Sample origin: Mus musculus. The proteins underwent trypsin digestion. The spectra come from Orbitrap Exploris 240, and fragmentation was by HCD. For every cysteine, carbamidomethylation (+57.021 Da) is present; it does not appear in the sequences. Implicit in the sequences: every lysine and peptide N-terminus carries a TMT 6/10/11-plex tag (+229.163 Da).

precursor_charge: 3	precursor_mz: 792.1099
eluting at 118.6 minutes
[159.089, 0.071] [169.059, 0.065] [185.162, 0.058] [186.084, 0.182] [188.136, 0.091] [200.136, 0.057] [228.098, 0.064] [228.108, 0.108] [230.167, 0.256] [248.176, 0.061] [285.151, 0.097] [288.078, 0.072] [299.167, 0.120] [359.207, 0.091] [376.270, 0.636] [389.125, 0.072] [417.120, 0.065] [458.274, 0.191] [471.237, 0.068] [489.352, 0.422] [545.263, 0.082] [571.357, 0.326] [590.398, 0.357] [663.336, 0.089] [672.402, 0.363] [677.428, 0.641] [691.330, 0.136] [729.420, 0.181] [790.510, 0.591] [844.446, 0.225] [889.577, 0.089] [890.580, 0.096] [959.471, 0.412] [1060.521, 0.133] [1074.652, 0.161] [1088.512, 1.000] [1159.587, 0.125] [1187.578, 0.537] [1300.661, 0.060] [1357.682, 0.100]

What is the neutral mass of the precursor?
2373.308 Da, which is the difference m/z − 1.00728 multiplied by 3.

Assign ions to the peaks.
376.270 y1 +K; 489.352 y2 +L; 590.398 y3 +T; 677.428 y4 +S; 790.510 y5 +L; 889.577 y6 +V; 1074.652 y8 +GQ; 359.207 b1 +E; 458.274 b2 +V; 571.357 b3 +L; 672.402 b4 +T; 729.420 b5 +G; 844.446 b6 +N(+0.98); 959.471 b7 +D; 1088.512 b8 +E; 1187.578 b9 +V; 1300.661 b10 +I; 1357.682 b11 +G; 1060.521 a8; 1159.587 a9; 186.084 GQ internal; 285.151 GQV internal; 288.078 GN(+0.98)D internal; 299.167 IGQ internal; 389.125 TGN(+0.98)D internal; 417.120 GN(+0.98)DE internal; 230.167 whole tag; 890.580 y6 M+1

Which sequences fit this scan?
EVLTGN(+0.98)DEVIGQVLSTLK (0.99)

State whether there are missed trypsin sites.
No missed sites.